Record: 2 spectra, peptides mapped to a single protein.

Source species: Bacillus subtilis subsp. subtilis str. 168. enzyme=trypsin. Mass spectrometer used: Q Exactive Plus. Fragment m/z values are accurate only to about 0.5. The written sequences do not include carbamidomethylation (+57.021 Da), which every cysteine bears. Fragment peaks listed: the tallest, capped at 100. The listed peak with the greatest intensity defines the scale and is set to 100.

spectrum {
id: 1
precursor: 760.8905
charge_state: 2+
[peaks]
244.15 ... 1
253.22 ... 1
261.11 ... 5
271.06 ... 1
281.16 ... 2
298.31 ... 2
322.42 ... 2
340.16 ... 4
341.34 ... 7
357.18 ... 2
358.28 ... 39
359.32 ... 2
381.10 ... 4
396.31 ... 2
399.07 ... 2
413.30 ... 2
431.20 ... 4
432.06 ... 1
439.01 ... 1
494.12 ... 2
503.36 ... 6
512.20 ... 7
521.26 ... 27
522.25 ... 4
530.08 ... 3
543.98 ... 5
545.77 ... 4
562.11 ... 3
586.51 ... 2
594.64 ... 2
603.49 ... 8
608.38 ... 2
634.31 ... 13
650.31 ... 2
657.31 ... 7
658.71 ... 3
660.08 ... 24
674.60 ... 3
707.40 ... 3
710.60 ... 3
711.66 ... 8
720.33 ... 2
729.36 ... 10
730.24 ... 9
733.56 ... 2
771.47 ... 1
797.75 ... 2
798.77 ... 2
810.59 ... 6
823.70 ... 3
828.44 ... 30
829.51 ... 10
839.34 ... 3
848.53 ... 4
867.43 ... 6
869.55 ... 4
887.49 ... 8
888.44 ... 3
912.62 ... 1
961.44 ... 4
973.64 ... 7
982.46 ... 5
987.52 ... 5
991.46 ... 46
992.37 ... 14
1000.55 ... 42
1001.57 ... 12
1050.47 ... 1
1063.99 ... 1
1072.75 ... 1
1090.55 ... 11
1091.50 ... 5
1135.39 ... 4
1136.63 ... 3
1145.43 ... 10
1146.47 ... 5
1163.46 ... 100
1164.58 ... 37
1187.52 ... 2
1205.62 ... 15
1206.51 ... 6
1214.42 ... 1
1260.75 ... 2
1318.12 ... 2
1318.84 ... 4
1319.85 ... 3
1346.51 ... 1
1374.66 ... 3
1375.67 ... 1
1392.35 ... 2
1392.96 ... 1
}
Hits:
  TTIDVYGHLYPNK - 0.99
Identified fragments: 261.11 [y2]; 340.16 [y3-H2O]; 358.28 [y3]; 359.32 [y3 M+1]; 413.30 [b4-H2O]; 431.20 [b4]; 432.06 [b4 M+1]; 512.20 [b5-H2O]; 521.26 [y4]; 522.25 [y4 M+1]; 545.77 [y9++]; 603.49 [y10++]; 634.31 [y5]; 660.08 [y11++]; 828.44 [y7]; 829.51 [y7 M+1]; 869.55 [b8-H2O]; 887.49 [b8]; 888.44 [b8 M+1]; 982.46 [b9-H2O]; 991.46 [y8]; 992.37 [y8 M+1]; 1000.55 [b9]; 1001.57 [b9 M+1]; 1090.55 [y9]; 1091.50 [y9 M+1]; 1145.43 [b10-H2O]; 1146.47 [b10-H2O M+1]; 1163.46 [b10]; 1164.58 [b10 M+1]; 1205.62 [y10]; 1206.51 [y10 M+1]; 1260.75 [b11]; 1374.66 [b12]; 1375.67 [b12 M+1]

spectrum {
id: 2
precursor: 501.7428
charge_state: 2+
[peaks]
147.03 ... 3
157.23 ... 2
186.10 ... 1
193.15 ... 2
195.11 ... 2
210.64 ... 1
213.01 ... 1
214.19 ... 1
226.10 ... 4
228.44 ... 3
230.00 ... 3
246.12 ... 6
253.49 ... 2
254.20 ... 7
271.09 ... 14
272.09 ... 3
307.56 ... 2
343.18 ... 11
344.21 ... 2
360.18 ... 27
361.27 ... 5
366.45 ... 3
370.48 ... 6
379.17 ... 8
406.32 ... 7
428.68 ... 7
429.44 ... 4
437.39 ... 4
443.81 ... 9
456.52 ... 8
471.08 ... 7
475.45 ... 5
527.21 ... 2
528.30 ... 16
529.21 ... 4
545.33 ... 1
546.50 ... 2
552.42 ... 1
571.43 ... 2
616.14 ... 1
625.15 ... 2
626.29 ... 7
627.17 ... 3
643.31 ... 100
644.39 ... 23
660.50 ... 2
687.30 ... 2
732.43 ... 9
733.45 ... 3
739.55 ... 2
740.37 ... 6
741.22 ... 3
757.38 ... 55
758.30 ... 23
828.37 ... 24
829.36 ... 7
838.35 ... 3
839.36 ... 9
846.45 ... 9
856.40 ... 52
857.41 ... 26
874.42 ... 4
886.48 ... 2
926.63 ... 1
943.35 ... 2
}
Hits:
  RNPCDNVK - 0.99
Identified fragments: 147.03 [y1]; 246.12 [y2]; 254.20 [b2-NH3]; 271.09 [b2]; 343.18 [y3-NH3]; 360.18 [y3]; 361.27 [y3 M+1]; 528.30 [b4]; 529.21 [b4 M+1]; 626.29 [b5-NH3]; 627.17 [b5-NH3 M+1]; 643.31 [b5]; 644.39 [b5 M+1]; 732.43 [y6]; 733.45 [y6 M+1]; 740.37 [b6-NH3]; 741.22 [b6-NH3 M+1]; 757.38 [b6]; 758.30 [b6 M+1]; 828.37 [y7-H2O or a7]; 838.35 [b7-H2O]; 839.36 [b7-NH3]; 846.45 [y7]; 856.40 [b7]; 857.41 [b7 M+1]

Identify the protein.
ICEBs1 integrase (int, P96629).

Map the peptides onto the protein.
RNPCDNVK (150-157), TTIDVYGHLYPNK (344-356).

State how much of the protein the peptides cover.
6%, that is 21 of 368 residues.